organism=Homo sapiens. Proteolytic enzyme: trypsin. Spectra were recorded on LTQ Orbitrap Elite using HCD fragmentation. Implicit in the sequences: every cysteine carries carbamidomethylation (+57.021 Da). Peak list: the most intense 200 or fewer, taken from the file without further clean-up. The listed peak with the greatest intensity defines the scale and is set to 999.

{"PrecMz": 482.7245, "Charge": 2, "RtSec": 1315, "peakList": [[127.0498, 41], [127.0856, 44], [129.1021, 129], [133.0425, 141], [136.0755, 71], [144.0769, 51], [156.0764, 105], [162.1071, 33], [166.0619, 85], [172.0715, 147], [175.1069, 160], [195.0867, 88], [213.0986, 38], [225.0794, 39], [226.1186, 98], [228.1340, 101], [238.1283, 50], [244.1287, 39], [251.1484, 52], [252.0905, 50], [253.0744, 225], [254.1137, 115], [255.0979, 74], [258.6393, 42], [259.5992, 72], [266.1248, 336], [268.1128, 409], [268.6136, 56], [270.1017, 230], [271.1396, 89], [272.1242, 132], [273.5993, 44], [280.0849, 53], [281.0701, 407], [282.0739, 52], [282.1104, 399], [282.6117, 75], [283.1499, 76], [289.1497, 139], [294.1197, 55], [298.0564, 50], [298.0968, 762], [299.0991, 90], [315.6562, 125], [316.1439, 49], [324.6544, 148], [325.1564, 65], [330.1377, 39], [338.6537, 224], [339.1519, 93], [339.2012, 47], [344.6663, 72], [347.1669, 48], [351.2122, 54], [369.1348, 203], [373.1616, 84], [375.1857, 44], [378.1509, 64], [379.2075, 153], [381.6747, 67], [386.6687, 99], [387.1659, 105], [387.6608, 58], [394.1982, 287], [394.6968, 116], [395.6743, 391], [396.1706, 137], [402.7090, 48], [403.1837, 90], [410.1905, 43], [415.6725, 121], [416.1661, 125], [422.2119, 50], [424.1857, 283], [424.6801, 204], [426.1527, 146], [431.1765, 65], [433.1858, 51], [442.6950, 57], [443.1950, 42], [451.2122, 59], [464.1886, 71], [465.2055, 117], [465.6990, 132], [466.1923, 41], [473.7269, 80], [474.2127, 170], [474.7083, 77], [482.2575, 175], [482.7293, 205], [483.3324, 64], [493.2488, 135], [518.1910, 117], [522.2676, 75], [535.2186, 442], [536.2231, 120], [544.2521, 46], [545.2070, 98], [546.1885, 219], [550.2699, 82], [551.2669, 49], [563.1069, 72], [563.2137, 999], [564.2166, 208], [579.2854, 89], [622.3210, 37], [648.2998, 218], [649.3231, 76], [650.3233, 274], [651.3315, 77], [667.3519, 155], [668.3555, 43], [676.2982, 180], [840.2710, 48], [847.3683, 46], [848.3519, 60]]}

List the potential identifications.
* CHAGHLNGV: secure, 99%

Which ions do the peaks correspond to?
{"563.2137": "b5", "298.0968": "b2", "535.2186": "a5", "282.1104": "b5²⁺", "395.6743": "b7²⁺", "266.1248": "internal HAG", "394.1982": "y8-NH3²⁺", "424.1857": "b8²⁺", "650.3233": "y7-NH3", "270.1017": "a2", "338.6537": "b6²⁺", "648.2998": "a6", "564.2166": "b5 13C", "369.1348": "b3", "676.2982": "b6", "474.2127": "parent-NH3²⁺", "175.1069": "y2", "667.3519": "y7", "379.2075": "internal AGHL", "172.0715": "internal NG", "426.1527": "b4", "133.0425": "a1", "289.1497": "y3", "272.1242": "y3-NH3", "415.6725": "b8-NH3²⁺", "536.2231": "a5 13C", "394.6968": "y8-NH3²⁺ 13C", "228.1340": "internal LN", "386.6687": "b7-H2O²⁺", "545.2070": "b5-H2O", "339.1519": "b6²⁺ 13C", "403.1837": "internal HAGH", "299.0991": "b2 13C", "579.2854": "y6-NH3", "271.1396": "y3-H2O", "195.0867": "internal GH", "651.3315": "y7-NH3 13C", "282.6117": "b5²⁺ 13C", "522.2676": "y5-NH3", "280.0849": "b2-H2O", "251.1484": "internal HL", "144.0769": "internal NG-CO", "422.2119": "internal GHLN", "402.7090": "y8²⁺", "847.3683": "b8", "668.3555": "y7 13C"}

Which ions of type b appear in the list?
b2, b3, b4, b5, b6, b7 and b8.

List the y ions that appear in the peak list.
y2, y3, y7 and y8.

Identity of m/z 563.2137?
m/z: 563.2137 | Ion: b5 | Description: the first 5 residues (CHAGH), charge 1+

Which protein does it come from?
Fibrinogen gamma chain (FGG, P02679), residues 365 to 373.